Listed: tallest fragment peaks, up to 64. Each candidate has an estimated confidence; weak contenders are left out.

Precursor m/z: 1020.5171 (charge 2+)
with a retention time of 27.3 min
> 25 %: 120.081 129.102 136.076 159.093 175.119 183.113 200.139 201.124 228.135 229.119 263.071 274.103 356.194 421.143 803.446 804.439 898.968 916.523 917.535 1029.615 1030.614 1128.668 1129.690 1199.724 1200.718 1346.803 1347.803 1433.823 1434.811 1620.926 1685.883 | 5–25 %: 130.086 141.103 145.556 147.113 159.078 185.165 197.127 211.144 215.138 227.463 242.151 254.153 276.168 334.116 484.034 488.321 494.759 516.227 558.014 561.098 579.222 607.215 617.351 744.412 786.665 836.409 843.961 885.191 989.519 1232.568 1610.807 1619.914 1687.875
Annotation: 175.12 = y1 +R, 276.17 = y2 +T, 488.32 = y4 +LV, 617.35 = y5 +E, 803.45 = y6 +W, 916.52 = y7 +L, 1029.62 = y8 +L, 1128.67 = y9 +V, 1199.72 = y10 +A, 1346.80 = y11 +F, 1433.82 = y12 +S, 1619.91 = y13 +W, 159.08 = b2 +SA, 274.10 = b3 +D, 421.14 = b4 +M[Oxidation], 607.22 = b5 +W, 579.22 = a5, 120.08 = immonium F, 159.09 = immonium W, 1030.61 = y8 M+1, 1200.72 = y10 M+1, 1620.93 = y13 M+1
Top hit: SADM[Oxidation]WSFAVLLWELVTR
Conf.: confident
Could also be: none found
Mods: oxidation on M4
Explained intensity: 44%
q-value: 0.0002

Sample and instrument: Sample conditions: strain: H9c2. Protease: trypsin. The spectra were recorded with HCD fragmentation.